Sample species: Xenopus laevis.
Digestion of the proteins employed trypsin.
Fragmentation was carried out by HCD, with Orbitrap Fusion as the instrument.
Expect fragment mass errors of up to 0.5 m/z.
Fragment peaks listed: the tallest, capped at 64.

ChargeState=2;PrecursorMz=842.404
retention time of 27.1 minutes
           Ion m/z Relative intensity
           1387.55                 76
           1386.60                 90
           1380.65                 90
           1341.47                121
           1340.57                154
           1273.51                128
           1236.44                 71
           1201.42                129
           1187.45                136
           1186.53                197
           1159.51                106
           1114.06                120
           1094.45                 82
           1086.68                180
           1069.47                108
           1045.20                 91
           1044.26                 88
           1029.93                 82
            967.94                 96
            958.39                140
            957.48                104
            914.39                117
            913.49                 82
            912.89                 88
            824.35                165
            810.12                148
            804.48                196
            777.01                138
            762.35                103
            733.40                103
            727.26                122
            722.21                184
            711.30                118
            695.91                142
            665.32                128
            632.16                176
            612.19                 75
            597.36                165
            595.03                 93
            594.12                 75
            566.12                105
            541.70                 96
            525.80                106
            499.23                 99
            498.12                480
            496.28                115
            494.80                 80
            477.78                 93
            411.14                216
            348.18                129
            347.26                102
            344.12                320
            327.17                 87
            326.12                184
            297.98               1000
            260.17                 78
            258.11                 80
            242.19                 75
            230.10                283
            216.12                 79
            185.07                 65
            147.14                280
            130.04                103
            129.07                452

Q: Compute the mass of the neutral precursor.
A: 1682.793 Da, calculated as (m/z − 1.00728) × 2.

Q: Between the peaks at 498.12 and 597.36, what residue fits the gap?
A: The spacing comes out at 99.24. That corresponds to valine (V), residue mass 99.07.

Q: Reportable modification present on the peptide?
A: Yes, as follows: trioxidation on C14.

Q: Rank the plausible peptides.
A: TKNPNGPTYNVSIC(+47.98)K (high)

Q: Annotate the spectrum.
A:
297.98 → y2
498.12 → y4
129.07 → y1-H2O
344.12 → b3
230.10 → b2
147.14 → y1
411.14 → y3
1186.53 → b11
326.12 → b3-H2O
597.36 → y5
1340.57 → y12
958.39 → y8-NH3
1187.45 → b11+i
1273.51 → b12
1341.47 → y12+i
711.30 → y6
1069.47 → b10-H2O
957.48 → y8-H2O
499.23 → y4+i
1386.60 → b13
1387.55 → b13+i
594.12 → b6-H2O
612.19 → b6

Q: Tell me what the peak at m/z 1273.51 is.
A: m/z 1273.51, ion b12, the first 12 residues (TKNPNGPTYNVS), charge 1+.